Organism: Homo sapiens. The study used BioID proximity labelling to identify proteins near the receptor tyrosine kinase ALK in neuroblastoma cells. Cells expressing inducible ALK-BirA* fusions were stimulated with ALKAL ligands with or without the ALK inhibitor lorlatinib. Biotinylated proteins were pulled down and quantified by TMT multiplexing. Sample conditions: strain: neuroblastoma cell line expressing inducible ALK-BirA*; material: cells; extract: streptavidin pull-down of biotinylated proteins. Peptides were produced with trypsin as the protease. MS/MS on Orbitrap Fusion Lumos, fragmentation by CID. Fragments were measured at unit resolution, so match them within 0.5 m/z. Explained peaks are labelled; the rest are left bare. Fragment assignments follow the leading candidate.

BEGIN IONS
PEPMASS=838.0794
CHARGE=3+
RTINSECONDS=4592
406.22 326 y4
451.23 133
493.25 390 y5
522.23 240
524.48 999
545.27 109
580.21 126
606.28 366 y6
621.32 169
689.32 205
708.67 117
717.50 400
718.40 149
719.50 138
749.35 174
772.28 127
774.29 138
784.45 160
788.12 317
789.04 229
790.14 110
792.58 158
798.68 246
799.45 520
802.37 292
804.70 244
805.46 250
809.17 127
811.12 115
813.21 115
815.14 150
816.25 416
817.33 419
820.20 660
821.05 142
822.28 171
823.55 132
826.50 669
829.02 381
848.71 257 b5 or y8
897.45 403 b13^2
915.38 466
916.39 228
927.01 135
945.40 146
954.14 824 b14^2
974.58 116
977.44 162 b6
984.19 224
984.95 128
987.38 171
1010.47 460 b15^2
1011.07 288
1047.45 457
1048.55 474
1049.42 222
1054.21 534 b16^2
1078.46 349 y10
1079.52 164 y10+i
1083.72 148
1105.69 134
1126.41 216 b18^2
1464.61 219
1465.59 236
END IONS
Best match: (+304.21)-LTLDTEENDVDDEILSGSSR, fairly high, 90%
Mass error: +0.6 ppm | Bond coverage: 7 of 19 | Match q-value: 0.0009 | From protein: Zinc finger C3H1 domain-containing protein (ZFC3H1, O60293)